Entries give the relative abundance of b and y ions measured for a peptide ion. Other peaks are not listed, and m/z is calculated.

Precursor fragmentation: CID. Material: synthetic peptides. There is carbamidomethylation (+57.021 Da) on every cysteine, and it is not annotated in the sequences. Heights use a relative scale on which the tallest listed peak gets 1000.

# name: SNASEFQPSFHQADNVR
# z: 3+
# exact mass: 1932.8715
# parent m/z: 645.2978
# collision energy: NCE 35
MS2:
(202.082 80) [b(2)]
(252.132 10) [y(4)++]
(273.119 90) [b(3)]
(274.187 10) [y(2)]
(360.151 40) [b(4)]
(388.230 50) [y(3)]
(420.210 30) [y(7)++]
(489.194 60) [b(5)]
(493.744 20) [y(8)++]
(503.257 20) [y(4)]
(537.260 30) [y(9)++]
(574.294 110) [y(5)]
(585.786 490) [y(10)++]
(616.770 50) [b(11)++]
(636.262 240) [b(6)]
(702.353 30) [y(6)]
(723.350 830) [y(12)++]
(764.321 80) [b(7)]
(773.831 30) [b(14)++]
(787.871 470) [y(13)++]
(830.853 30) [b(15)++]
(831.387 1000) [y(14)++]
(839.412 20) [y(7)]
(861.374 350) [b(8)]
(866.906 780) [y(15)++]
(923.927 40) [y(16)++]
(1073.512 10) [y(9)]
(1170.565 10) [y(10)]

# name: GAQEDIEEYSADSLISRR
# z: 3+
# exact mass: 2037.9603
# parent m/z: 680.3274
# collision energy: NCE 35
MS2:
(257.124 31) [b(3)]
(366.230 10) [y(6)++]
(386.167 42) [b(4)]
(501.194 31) [b(5)]
(502.778 31) [y(9)++]
(584.309 73) [y(10)++]
(614.278 73) [b(6)]
(648.831 115) [y(11)++]
(713.352 531) [y(12)++]
(769.894 250) [y(13)++]
(827.408 614) [y(14)++]
(872.363 10) [b(8)]
(891.929 1000) [y(15)++]
(955.958 271) [y(16)++]

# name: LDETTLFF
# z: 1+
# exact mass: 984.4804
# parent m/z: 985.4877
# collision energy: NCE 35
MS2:
(358.161 20) [b(3)]
(426.239 10) [y(3)]
(459.209 60) [b(4)]
(527.286 40) [y(4)]
(560.256 90) [b(5)]
(628.334 60) [y(5)]
(673.340 640) [b(6)]
(757.377 60) [y(6)]
(820.409 1000) [b(7)]

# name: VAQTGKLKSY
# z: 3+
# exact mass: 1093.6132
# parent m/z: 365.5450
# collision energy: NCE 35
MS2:
(171.113 60) [b(2)]
(269.113 10) [y(2)]
(398.732 30) [y(7)++]
(462.761 290) [y(8)++]
(498.280 1000) [y(9)++]

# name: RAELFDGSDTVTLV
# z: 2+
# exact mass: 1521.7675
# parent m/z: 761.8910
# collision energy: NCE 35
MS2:
(231.170 29) [y(2)]
(332.218 86) [y(3)]
(357.188 29) [b(3)]
(470.272 57) [b(4)]
(546.751 29) [b(10)++]
(596.286 86) [b(11)++]
(617.341 86) [b(5)]
(647.361 628) [y(6)]
(703.352 1000) [b(13)++]
(732.367 86) [b(6)]
(734.393 57) [y(7)]
(876.421 57) [b(8)]
(906.441 57) [y(9)]
(991.448 57) [b(9)]
(1053.510 86) [y(10)]
(1092.496 57) [b(10)]
(1191.564 457) [b(11)]
(1292.612 200) [b(12)]

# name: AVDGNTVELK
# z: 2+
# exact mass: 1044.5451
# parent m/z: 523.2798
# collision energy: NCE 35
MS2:
(171.113 150) [b(2)]
(260.197 60) [y(2)]
(286.140 60) [b(3)]
(343.161 10) [b(4)]
(389.239 80) [y(3)]
(438.227 60) [y(8)++]
(457.204 20) [b(5)]
(487.761 40) [y(9)++]
(488.308 70) [y(4)]
(558.252 20) [b(6)]
(589.356 50) [y(5)]
(657.320 20) [b(7)]
(703.398 40) [y(6)]
(760.420 150) [y(7)]
(786.363 40) [b(8)]
(875.447 1000) [y(8)]
(899.447 40) [b(9)]

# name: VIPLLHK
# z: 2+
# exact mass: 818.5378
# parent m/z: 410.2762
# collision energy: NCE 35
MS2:
(213.160 250) [b(2)]
(304.200 380) [y(5)++]
(607.393 1000) [y(5)]
(673.440 10) [b(6)]

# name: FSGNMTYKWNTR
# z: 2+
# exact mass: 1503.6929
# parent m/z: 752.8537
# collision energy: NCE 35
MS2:
(235.108 40) [b(2)]
(276.167 60) [y(2)]
(292.129 20) [b(3)]
(390.210 290) [y(3)]
(406.172 100) [b(4)]
(434.227 30) [y(6)++]
(465.213 20) [b(8)++]
(484.751 50) [y(7)++]
(537.213 90) [b(5)]
(550.271 110) [y(8)++]
(558.253 50) [b(9)++]
(576.289 1000) [y(4)]
(607.293 160) [y(9)++]
(615.274 30) [b(10)++]
(635.803 720) [y(10)++]
(638.260 90) [b(6)]
(665.798 60) [b(11)++]
(679.320 500) [y(11)++]
(704.384 690) [y(5)]
(801.324 80) [b(7)]
(867.447 750) [y(6)]
(929.419 60) [b(8)]
(968.495 990) [y(7)]
(1099.535 260) [y(8)]
(1115.498 100) [b(9)]
(1213.578 30) [y(9)]
(1229.541 60) [b(10)]
(1270.600 70) [y(10)]
(1330.589 70) [b(11)]
(1357.632 20) [y(11)]

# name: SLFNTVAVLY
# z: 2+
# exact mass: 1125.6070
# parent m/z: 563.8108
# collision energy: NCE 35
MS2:
(182.081 360) [y(1)]
(201.123 40) [b(2)]
(295.165 1000) [y(2)]
(348.192 20) [b(3)]
(394.234 270) [y(3)]
(462.235 80) [b(4)]
(465.271 960) [y(4)]
(662.351 800) [b(6)]
(665.387 80) [y(6)]
(733.388 230) [b(7)]
(779.430 50) [y(7)]
(832.456 960) [b(8)]
(926.498 50) [y(8)]
(945.540 790) [b(9)]

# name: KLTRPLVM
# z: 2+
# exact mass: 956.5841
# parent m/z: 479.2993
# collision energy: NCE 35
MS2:
(150.058 120) [y(1)]
(242.186 70) [b(2)]
(249.127 80) [y(2)]
(343.234 40) [b(3)]
(355.240 80) [b(6)++]
(362.211 10) [y(3)]
(404.774 1000) [b(7)++]
(415.252 40) [y(7)++]
(459.264 210) [y(4)]
(499.335 170) [b(4)]
(596.388 210) [b(5)]
(615.365 90) [y(5)]
(709.472 120) [b(6)]
(716.412 910) [y(6)]
(808.540 280) [b(7)]
(829.496 950) [y(7)]

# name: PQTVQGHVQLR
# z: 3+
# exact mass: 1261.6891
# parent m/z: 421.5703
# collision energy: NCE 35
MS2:
(175.119 30) [y(1)]
(226.119 160) [b(2)]
(288.203 20) [y(2)]
(327.166 110) [b(3)]
(355.209 60) [y(6)++]
(374.690 120) [b(7)++]
(416.262 430) [y(3)]
(468.772 110) [y(8)++]
(488.254 20) [b(9)++]
(515.330 220) [y(4)]
(519.296 1000) [y(9)++]
(544.796 10) [b(10)++]
(554.293 10) [b(5)]
(583.325 190) [y(10)++]
(652.389 30) [y(5)]
(709.410 80) [y(6)]
(748.374 10) [b(7)]
(837.469 50) [y(7)]